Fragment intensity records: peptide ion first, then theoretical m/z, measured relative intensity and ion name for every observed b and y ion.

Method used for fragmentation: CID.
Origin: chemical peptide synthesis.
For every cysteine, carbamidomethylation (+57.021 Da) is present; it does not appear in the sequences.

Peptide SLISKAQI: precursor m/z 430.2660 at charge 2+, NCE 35
(132.102 0.03)(y_1) (201.123 0.42)(b_2) (260.160 0.04)(y_2) (314.207 0.18)(b_3) (330.208 0.18)(y_6^2) (364.719 0.06)(b_7^2) (386.750 0.02)(y_7^2) (401.239 0.04)(b_4) (459.293 0.04)(y_4) (529.334 0.02)(b_5)
(546.325 0.44)(y_5) (600.372 0.04)(b_6) (659.409 1.00)(y_6) (728.430 0.13)(b_7)

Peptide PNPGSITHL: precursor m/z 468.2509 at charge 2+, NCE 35
(212.103 0.46)(b_2) (269.161 0.02)(y_2) (362.703 0.08)(y_7^2) (370.208 0.07)(y_3) (402.704 0.11)(b_8^2) (419.725 0.05)(y_8^2) (483.293 0.03)(y_4) (566.293 0.02)(b_6) (570.325 0.02)(y_5) (627.346 0.04)(y_6)
(667.341 0.01)(b_7) (724.399 1.00)(y_7) (804.400 0.01)(b_8) (838.442 0.02)(y_8)

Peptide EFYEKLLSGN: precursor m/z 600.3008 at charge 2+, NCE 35
(190.082 0.11)(y_2) (277.114 1.00)(y_3) (390.198 0.21)(y_4) (440.182 0.03)(b_3) (462.245 0.30)(y_8^2) (503.282 0.24)(y_5) (534.274 0.06)(b_9^2) (535.779 0.04)(y_9^2) (569.224 0.07)(b_4) (631.377 0.49)(y_6)
(697.319 0.03)(b_5) (760.420 0.31)(y_7) (810.403 0.06)(b_6) (923.483 0.77)(y_8) (1010.519 0.10)(b_8) (1067.541 0.07)(b_9)

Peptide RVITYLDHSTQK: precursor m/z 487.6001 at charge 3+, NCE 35
(147.113 0.08)(y_1) (235.658 0.02)(b_4^2) (256.177 0.02)(b_2) (275.171 0.04)(y_2) (300.659 0.71)(y_5^2) (317.190 0.01)(b_5^2) (358.172 0.20)(y_6^2) (369.261 0.14)(b_3) (373.732 0.03)(b_6^2) (376.219 0.12)(y_3)
(414.714 0.26)(y_7^2) (431.245 0.02)(b_7^2) (463.251 0.57)(y_4) (470.309 0.58)(b_4) (496.246 0.03)(y_8^2) (499.775 0.30)(b_8^2) (543.291 0.26)(b_9^2) (546.770 0.03)(y_9^2) (593.814 0.27)(b_10^2) (600.310 0.36)(y_5)
(603.312 0.07)(y_10^2) (633.372 1.00)(b_5) (652.846 0.05)(y_11^2) (657.844 0.93)(b_11^2) (715.337 0.60)(y_6) (746.456 0.27)(b_6) (828.421 0.13)(y_7) (861.483 0.66)(b_7) (991.484 0.02)(y_8) (998.542 0.04)(b_8)
(1092.532 0.01)(y_9)

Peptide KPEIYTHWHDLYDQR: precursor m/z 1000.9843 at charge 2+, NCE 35
(303.178 0.54)(y_2) (355.198 0.03)(b_3) (418.204 0.05)(y_3) (468.282 0.07)(b_4) (581.268 0.08)(y_4) (631.345 0.10)(b_5) (635.292 0.03)(y_9^2) (654.312 0.01)(b_10^2) (685.815 0.06)(y_10^2) (694.352 0.88)(y_5)
(732.393 0.14)(b_6) (767.347 0.03)(y_11^2) (792.386 0.02)(b_12^2) (809.379 0.28)(y_6) (823.889 0.28)(y_12^2) (849.899 0.04)(b_13^2) (869.452 0.27)(b_7) (888.410 0.49)(y_13^2) (913.928 0.01)(b_14^2) (936.937 0.33)(y_14^2)
(946.438 0.54)(y_7) (1055.531 0.26)(b_8) (1132.517 0.64)(y_8) (1192.590 0.19)(b_9) (1269.576 0.47)(y_9) (1307.617 0.63)(b_10) (1370.624 0.38)(y_10) (1420.701 0.10)(b_11) (1533.687 0.27)(y_11) (1583.764 0.08)(b_12)
(1646.771 0.15)(y_12) (1698.791 1.00)(b_13) (1775.814 0.04)(y_13) (1826.850 0.06)(b_14) (1872.866 0.01)(y_14)

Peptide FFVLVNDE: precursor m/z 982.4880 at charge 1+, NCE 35
(295.144 0.05)(b_2) (377.130 0.06)(y_3) (394.213 0.19)(b_3) (476.199 0.14)(y_4) (507.297 0.45)(b_4) (589.283 0.29)(y_5) (606.365 0.79)(b_5) (688.351 0.21)(y_6) (720.408 0.32)(b_6) (835.435 1.00)(b_7)

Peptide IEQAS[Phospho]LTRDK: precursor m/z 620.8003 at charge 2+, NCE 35
(243.134 0.24)(b_2) (262.140 0.13)(y_2) (316.690 0.07)(y_5^2) (371.193 0.25)(b_3) (400.189 0.06)(y_6^2) (418.241 0.15)(y_3) (435.708 0.01)(y_7^2) (442.230 1.00)(b_4) (499.737 0.05)(y_8^2) (519.289 0.28)(y_4)
(547.748 0.05)(b_9^2) (564.258 0.17)(y_9^2) (609.228 0.04)(b_5) (632.373 0.29)(y_5) (722.312 0.02)(b_6) (799.371 0.22)(y_6) (823.360 0.02)(b_7) (870.408 0.15)(y_7) (979.461 0.12)(b_8) (998.467 0.06)(y_8)
(1094.488 0.17)(b_9)

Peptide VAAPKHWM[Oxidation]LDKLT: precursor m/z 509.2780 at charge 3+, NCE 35
(171.113 0.07)(b_2) (233.150 0.01)(y_2) (242.150 0.04)(b_3) (361.245 0.02)(y_3) (395.722 0.03)(b_7^2) (461.739 0.12)(y_7^2) (467.298 0.01)(b_5) (469.239 0.12)(b_8^2) (476.271 0.28)(y_4) (530.268 0.02)(y_8^2)
(583.295 0.13)(b_10^2) (589.356 0.05)(y_5) (594.316 0.02)(y_9^2) (604.357 0.03)(b_6) (642.842 0.77)(y_10^2) (647.342 0.17)(b_11^2) (678.361 1.00)(y_11^2) (703.884 0.14)(b_12^2) (713.879 0.55)(y_12^2) (736.391 0.03)(y_6)
(922.470 0.01)(y_7) (1059.529 0.02)(y_8)

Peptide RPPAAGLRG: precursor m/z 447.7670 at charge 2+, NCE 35
(232.140 0.02)(y_2) (237.145 0.02)(y_5^2) (254.161 0.10)(b_2) (275.658 0.03)(b_6^2) (321.190 0.10)(y_7^2) (332.200 0.05)(b_7^2) (345.224 0.02)(y_3) (351.214 0.02)(b_3) (369.716 0.75)(y_8^2) (402.246 0.15)(y_4)
(410.251 0.52)(b_8^2) (422.251 0.16)(b_4) (473.283 0.07)(y_5) (493.288 0.13)(b_5) (544.320 0.03)(y_6) (550.310 0.16)(b_6) (641.373 0.24)(y_7) (663.394 0.22)(b_7) (738.426 1.00)(y_8)

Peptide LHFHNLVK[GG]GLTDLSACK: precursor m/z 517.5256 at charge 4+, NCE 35
(147.113 0.01)(y_1) (189.594 0.01)(y_3^2) (199.613 0.02)(b_3^2) (217.112 0.03)(b_5^3) (233.110 0.05)(y_4^2) (251.150 0.18)(b_2) (254.806 0.01)(b_6^3) (268.142 0.04)(b_4^2) (287.829 0.02)(b_7^3) (289.652 0.09)(y_5^2)
(307.143 0.06)(y_2) (325.164 0.29)(b_5^2) (347.165 0.03)(y_6^2) (368.542 0.03)(b_8^3) (378.181 0.23)(y_3) (381.706 0.55)(b_6^2) (387.549 0.04)(b_9^3) (397.689 0.08)(y_7^2) (398.219 0.06)(b_3) (402.876 0.03)(y_10^3)
(425.244 0.26)(b_10^3) (431.240 0.28)(b_7^2) (454.231 0.10)(y_8^2) (458.926 0.34)(b_11^3) (465.213 1.00)(y_4) (473.594 0.08)(y_12^3) (482.742 0.06)(y_9^2) (497.269 0.25)(b_12^3) (511.608 0.02)(y_13^3) (535.278 0.40)(b_4)
(552.309 0.12)(b_8^2) (557.294 0.03)(y_14^3) (563.974 0.10)(b_14^3) (578.297 0.37)(y_5) (580.820 0.10)(b_9^2) (587.653 0.04)(b_15^3) (603.811 0.22)(y_10^2) (606.317 0.22)(y_15^3) (637.362 0.18)(b_10^2) (640.996 0.03)(b_16^3)
(649.320 0.06)(b_5) (652.004 0.24)(y_16^3) (653.345 0.34)(y_11^2) (687.886 0.12)(b_11^2) (693.324 0.33)(y_6) (709.887 0.03)(y_12^2) (745.399 0.27)(b_12^2) (762.405 0.05)(b_6) (766.909 0.03)(y_13^2) (794.371 0.19)(y_7)
(801.941 0.05)(b_13^2) (835.438 0.02)(y_14^2) (845.457 0.01)(b_14^2) (861.473 0.10)(b_7) (880.976 0.02)(b_15^2) (907.455 0.01)(y_8) (964.477 0.04)(y_9)

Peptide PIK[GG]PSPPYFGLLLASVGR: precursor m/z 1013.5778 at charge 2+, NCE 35
(418.241 0.03)(y_4) (453.282 0.32)(b_3) (489.278 0.02)(y_5) (602.362 0.04)(y_6) (637.367 0.07)(b_5) (695.398 0.06)(y_13^2) (715.446 0.02)(y_7) (738.914 0.02)(y_14^2) (769.443 0.02)(b_13^2) (787.440 0.02)(y_15^2)
(804.961 0.01)(b_14^2) (828.530 0.01)(y_8) (831.472 0.01)(b_7) (848.477 0.02)(b_15^2) (885.552 0.07)(y_9) (898.011 0.02)(b_16^2) (908.509 0.52)(y_16^2) (926.522 0.01)(b_17^2) (965.051 0.02)(y_17^2) (994.536 0.01)(b_8)
(1032.620 0.03)(y_10) (1141.604 0.02)(b_9) (1292.736 0.04)(y_12) (1311.710 0.02)(b_11) (1389.789 0.25)(y_13) (1424.794 0.03)(b_12) (1476.821 0.05)(y_14) (1537.878 0.03)(b_13) (1573.874 1.00)(y_15) (1608.915 0.02)(b_14)
(1795.015 0.01)(b_16) (1852.037 0.01)(b_17)